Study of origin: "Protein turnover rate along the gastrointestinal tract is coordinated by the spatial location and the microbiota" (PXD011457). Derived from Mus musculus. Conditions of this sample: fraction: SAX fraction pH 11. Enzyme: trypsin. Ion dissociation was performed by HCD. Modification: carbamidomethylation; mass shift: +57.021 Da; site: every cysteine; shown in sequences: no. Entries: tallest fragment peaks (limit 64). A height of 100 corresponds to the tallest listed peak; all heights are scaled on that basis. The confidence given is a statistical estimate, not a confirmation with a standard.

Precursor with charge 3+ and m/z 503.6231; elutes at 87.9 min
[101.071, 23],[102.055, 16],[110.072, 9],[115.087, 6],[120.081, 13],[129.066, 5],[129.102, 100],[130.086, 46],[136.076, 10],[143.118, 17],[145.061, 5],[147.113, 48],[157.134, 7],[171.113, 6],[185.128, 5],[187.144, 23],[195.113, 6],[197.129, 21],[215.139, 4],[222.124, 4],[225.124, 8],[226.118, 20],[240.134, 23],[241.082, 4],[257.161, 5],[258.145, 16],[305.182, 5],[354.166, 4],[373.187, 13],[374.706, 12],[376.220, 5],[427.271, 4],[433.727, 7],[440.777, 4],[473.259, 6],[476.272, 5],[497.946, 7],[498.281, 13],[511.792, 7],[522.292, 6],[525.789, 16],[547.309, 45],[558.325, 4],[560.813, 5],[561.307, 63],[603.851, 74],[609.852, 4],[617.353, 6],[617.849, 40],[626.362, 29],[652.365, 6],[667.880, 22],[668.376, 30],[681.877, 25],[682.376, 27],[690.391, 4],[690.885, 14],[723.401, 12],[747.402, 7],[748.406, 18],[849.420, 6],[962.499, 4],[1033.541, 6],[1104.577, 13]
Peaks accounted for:
- 101.071: immonium Q
- 102.055: immonium E
- 129.102: y1-18
- 130.086: y1-17
- 147.113: y1
- 197.129: a2
- 225.124: b2
- 257.161: y2-18
- 258.145: y2-17
- 354.166: b3
- 433.727: b7^2+
- 497.946: prec-17^3+
- 498.281: prec-17^3+ 13C
- 525.789: b9^2+
- 561.307: b10^2+
- 617.849: b11^2+
- 681.877: b12^2+
- 682.376: b12^2+ 13C
- 849.420: b7-17
- 962.499: b8-17
- 1033.541: b9-17
- 1104.577: b10-17
ID: [Gln->pyro-Glu]-QLEEARRLAALQK
Confidence: high, 99%
PTMs: cyclisation to pyroglutamate on the N-terminus; Calculated mass: 1507.8471 Da; Error: +0.3 ppm; Cleavages seen: 7 of 12; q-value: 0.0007; Measured neutral mass: 1507.847 Da; Order not fixed by the main ion series: Q1-L2, E4-R7, L8-A9